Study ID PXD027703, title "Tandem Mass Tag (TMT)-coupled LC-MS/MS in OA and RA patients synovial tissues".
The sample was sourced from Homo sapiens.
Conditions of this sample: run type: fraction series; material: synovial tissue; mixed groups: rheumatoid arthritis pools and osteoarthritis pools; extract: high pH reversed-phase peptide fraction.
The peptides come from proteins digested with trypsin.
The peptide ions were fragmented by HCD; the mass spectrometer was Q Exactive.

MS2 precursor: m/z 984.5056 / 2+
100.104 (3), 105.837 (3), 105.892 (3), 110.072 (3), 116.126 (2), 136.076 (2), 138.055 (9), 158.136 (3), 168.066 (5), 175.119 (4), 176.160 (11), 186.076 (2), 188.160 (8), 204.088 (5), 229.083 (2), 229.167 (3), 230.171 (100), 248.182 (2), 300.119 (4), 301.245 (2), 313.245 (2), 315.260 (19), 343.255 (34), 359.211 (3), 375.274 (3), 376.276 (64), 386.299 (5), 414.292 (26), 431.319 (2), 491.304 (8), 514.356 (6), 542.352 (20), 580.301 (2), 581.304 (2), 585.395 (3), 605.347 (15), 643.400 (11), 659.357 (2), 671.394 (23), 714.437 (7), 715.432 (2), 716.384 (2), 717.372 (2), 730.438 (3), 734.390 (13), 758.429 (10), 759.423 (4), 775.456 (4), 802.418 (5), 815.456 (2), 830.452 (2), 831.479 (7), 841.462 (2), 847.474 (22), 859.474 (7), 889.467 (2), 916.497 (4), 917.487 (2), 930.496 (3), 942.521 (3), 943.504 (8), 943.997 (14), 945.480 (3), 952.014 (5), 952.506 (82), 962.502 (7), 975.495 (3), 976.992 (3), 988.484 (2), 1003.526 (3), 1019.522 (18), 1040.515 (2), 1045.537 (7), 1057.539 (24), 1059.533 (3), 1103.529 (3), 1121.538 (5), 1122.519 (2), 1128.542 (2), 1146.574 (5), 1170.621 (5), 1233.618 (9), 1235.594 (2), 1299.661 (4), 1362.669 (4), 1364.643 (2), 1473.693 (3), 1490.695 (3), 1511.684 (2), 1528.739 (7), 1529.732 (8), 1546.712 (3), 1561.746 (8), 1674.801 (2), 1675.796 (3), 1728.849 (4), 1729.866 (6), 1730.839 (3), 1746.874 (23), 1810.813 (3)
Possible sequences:
1. [+229.1629]-LAQESTM[+15.9949]DIENDK[+229.1629] (confidence 0.99)
Mods: a TMT 6/10/11-plex tag on the N-terminus, oxidation on M7 and a TMT 6/10/11-plex tag on K13 | Molecular formula: C76[13C]8H140N18[15N]2O31S | Theoretical neutral mass: 1966.9923 Da | Protein match: Myosin-1 (MYH1, P12882) | Protein positions: 1065-1077 | Species: Homo sapiens | Precursor neutral mass: 1966.997 Da | Order not shown by the fragments: none
Ion assignments: [(230.17, "tag ion"), (315.26, "a1"), (343.26, "b1"), (376.28, "y1"), (386.30, "a2"), (414.29, "b2"), (491.30, "y2"), (514.36, "a3"), (542.35, "b3"), (605.35, "y3"), (643.40, "a4"), (671.39, "b4"), (716.38, "y4-H2O"), (734.39, "y4"), (758.43, "b5"), (830.45, "y5-NH3"), (831.48, "a6"), (841.46, "b6-H2O"), (847.47, "y5"), (859.47, "b6"), (945.48, "y6-NH3"), (952.51, "precursor-CH4SO 2+"), (962.50, "y6"), (975.50, "precursor-H2O 2+"), (1045.54, "y7-CH4SO"), (1057.54, "b8-CH4SO"), (1103.53, "b8-H2O"), (1121.54, "b8"), (1170.62, "b9-CH4SO"), (1233.62, "y9-CH4SO"), (1299.66, "b10-CH4SO"), (1362.67, "y10-CH4SO"), (1528.74, "b12-CH4SO"), (1529.73, "b12-CH4SO isotope")]